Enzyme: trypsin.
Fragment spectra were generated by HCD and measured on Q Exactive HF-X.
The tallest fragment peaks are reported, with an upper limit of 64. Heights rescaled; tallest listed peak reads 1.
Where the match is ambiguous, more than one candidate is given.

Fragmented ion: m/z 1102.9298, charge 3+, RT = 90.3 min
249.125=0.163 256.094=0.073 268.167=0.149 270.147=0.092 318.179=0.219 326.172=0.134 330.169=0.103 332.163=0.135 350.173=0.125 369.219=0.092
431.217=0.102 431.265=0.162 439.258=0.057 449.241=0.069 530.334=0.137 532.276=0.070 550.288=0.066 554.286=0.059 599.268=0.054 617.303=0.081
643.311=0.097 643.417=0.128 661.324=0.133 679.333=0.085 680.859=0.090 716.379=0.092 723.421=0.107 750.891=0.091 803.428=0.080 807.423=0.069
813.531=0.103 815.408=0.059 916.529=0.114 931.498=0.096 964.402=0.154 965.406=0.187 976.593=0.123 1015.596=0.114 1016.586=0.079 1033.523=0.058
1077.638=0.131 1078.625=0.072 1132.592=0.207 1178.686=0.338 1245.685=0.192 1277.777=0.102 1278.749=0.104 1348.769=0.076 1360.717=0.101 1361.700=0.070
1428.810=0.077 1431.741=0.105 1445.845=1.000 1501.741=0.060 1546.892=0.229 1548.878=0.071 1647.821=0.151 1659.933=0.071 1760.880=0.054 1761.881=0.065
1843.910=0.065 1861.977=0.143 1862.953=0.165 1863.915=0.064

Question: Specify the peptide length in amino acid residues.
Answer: Length: 30 residues.

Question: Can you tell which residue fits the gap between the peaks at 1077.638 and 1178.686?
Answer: The difference is 101.048, which corresponds to threonine (T), residue mass 101.048.

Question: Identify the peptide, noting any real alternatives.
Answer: TFTVTEKPEVIDASELTPAVTTYK[+42.0106]LVINGK (90%)

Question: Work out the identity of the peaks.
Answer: 249.125: b2, 268.167: int PAV, 270.147: int TPA, 318.179: y3, 326.172: int PEV, 330.169: int VTE, 332.163: b3-H2O, 350.173: b3, 431.217: int TVTE, 431.265: y4, 439.258: int PEVI, 449.241: b4, 530.334: y5, 532.276: b5-H2O, 550.288: b5, 554.286: int PEVID, 643.417: y6, 661.324: b6-H2O, 679.333: b6, 680.859: b12(2+), 716.379: b13(2+), 723.421: y13(2+), 750.891: b14-H2O(2+), 807.423: b7, 813.531: y7, 815.408: b15-H2O(2+), 931.498: b17(2+), 976.593: y8, 1033.523: b9, 1077.638: y9, 1132.592: b10, 1178.686: y10, 1245.685: b11, 1277.777: y11, 1348.769: y12, 1360.717: b12, 1428.810: y13-NH3, 1431.741: b13, 1445.845: y13, 1501.741: b14-NH3, 1546.892: y14, 1647.821: b15, 1760.880: b16, 1761.881: b16 13C, 1843.910: b17-H2O, 1861.977: b17